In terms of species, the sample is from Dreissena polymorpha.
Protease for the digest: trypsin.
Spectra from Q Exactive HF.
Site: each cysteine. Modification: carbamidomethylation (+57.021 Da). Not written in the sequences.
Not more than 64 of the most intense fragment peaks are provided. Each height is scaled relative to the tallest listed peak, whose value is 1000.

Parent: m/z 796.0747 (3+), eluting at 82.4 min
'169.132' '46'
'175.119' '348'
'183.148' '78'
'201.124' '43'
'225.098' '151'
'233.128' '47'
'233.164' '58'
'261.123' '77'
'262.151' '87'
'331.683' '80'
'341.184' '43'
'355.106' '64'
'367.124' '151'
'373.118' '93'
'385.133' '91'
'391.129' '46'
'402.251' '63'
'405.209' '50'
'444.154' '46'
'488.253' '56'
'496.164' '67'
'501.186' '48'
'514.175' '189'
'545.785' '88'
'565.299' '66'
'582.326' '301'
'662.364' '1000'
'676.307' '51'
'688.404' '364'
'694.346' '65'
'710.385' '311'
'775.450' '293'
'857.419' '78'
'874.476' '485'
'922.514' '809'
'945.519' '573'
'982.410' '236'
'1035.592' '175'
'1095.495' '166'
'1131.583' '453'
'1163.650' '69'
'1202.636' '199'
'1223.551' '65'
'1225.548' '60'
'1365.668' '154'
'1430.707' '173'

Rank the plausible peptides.
[Gln->pyro-Glu]-QGSEEQPKDLQQIFLPYVQR
Confidence: 0.99

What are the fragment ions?
175.119 = y(1), 233.128 = int. PY-CO, 261.123 = int. PY, 331.683 = y(5) 2+, 341.184 = int. PKD, 367.124 = b(4)-H2O, 385.133 = b(4), 402.251 = y(3), 496.164 = b(5)-H2O, 514.175 = b(5), 565.299 = y(4), 582.326 = y(9) 2+, 662.364 = y(5), 676.307 = b(12) 2+, 710.385 = int. PKDLQQ, 775.450 = y(6), 922.514 = y(7), 982.410 = b(9), 1035.592 = y(8), 1095.495 = b(10), 1163.650 = y(9), 1223.551 = b(11)

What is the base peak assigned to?
The ion at m/z 662.364 is y(5), corresponding to the last 5 residues (PYVQR), charge 1+.

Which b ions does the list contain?
b4, b5, b9, b10, b11 and b12.